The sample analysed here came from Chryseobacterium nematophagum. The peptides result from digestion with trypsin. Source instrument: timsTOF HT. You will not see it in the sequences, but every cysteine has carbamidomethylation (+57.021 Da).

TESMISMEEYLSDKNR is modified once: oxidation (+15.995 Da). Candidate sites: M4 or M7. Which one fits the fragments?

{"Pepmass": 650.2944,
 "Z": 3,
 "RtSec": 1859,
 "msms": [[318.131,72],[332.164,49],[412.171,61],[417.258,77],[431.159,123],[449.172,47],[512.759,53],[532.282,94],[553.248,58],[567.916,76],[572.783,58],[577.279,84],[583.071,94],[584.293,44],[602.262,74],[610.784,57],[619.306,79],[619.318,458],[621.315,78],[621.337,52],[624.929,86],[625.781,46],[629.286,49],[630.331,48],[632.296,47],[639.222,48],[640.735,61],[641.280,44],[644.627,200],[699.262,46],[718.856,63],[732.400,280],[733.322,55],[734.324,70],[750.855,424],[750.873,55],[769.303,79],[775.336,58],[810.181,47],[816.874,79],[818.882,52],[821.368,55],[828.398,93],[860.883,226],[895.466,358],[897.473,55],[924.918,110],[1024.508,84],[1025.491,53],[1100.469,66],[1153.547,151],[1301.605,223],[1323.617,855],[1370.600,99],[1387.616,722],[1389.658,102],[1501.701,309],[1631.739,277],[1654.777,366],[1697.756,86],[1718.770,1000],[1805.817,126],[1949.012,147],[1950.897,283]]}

b4 at 449.172, y12(2+) at 750.855 and y11 at 1387.616 can be explained by M7 but not by M4. Position of the modification: M7. Written out: TESMISM[Oxidation]EEYLSDKNR.

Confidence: 0.99
Peak labels: 318.13 (b3) | 332.16 (internal SMI) | 417.26 (y3) | 431.16 (b4-18) | 449.17 (b4) | 512.76 (y8(2+)) | 532.28 (y4) | 577.28 (y9(2+)) | 619.32 (y5) | 644.63 (parent-17(3+)) | 718.86 (y12-64(2+)) | 732.40 (y6) | 750.86 (y12(2+)) | 895.47 (y7) | 1024.51 (y8) | 1153.55 (y9) | 1323.62 (y11-64) | 1370.60 (y11-17) | 1387.62 (y11) | 1631.74 (y13) | 1654.78 (y14-64) | 1718.77 (y14)